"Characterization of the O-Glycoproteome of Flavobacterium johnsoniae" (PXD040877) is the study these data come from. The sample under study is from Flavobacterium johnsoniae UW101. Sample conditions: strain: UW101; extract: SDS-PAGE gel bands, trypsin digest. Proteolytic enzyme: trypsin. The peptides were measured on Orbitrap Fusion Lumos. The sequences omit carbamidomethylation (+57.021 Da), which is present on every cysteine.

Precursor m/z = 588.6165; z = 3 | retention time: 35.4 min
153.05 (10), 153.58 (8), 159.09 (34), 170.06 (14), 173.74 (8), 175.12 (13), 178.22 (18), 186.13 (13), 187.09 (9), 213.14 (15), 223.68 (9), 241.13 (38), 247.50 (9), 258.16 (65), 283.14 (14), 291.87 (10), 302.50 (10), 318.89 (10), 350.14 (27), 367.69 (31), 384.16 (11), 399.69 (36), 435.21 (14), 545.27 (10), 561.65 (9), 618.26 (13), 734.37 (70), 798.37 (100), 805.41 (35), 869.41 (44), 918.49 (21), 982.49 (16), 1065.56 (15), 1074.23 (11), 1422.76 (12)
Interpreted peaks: 175.12 -> y1 +R | 798.37 -> y6 | 399.69 -> y6(2+) | 869.41 -> y7 +A | 435.21 -> y7(2+) | 982.49 -> y8 +L | 734.37 -> y6-64 | 367.69 -> y6-64(2+) | 805.41 -> y7-64 | 918.49 -> y8-64 | 1065.56 -> y9-64 | 258.16 -> a2 | 350.14 -> internal-DAY | 159.09 -> immonium W
Interpretation: WVDAYFLAPQNM(+15.99)HR (90%)
Formula: C81H114N22O21S
Theoretical neutral mass: 1762.8250 Da
Error: +1.5 ppm
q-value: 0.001
Source protein: 6-phosphogluconolactonase (pgl, A5FAH5)
Taxon: Flavobacterium johnsoniae
Measured neutral mass: 1762.828 Da
Order taken from the database: W1-F6, P9-H13